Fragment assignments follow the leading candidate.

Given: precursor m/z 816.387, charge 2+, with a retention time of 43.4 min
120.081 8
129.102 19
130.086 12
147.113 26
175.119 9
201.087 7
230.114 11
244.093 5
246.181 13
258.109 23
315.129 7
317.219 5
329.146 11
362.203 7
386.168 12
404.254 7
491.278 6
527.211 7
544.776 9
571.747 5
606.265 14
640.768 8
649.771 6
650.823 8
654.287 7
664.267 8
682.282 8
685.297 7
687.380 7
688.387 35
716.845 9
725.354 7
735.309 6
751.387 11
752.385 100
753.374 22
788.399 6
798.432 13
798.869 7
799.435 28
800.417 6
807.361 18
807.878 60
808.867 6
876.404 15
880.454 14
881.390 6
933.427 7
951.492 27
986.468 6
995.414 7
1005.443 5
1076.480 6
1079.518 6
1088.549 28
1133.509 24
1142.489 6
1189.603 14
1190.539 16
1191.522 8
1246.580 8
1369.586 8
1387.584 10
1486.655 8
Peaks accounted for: 147.113 y1+ +K; 362.203 y3+ +SQ; 606.265 y5+ +DE; 876.404 y8+ +GNV; 1005.443 y9+ +E; 1076.480 y10+ +A; 1133.509 y11+ +G; 1246.580 y12+ +L; 258.109 b2+ +[Carbamidomethyl]-AE; 386.168 b3+ +Q; 129.102 y1-H2O+; 130.086 y1-NH3+; 1486.655 y14-NH3+; 230.114 a2+; 807.361 precursor-H2O++; 807.878 precursor-NH3++; 315.129 internal GAEG; 329.146 internal NVD
ID: [Carbamidomethyl]-AEQLGAEGNVDESQK
Chance of being right: 70%
Neutral mass: 1630.759 Da

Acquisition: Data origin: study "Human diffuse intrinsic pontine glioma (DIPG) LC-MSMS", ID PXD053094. Taxonomy: Homo sapiens. Experimental condition: material: anti-Flag immunoprecipitate from whole-cell lysate; extract: Flag affinity pull-down, SDS-PAGE gel bands. Proteins were digested with trypsin. Setup: Q Exactive HF, HCD.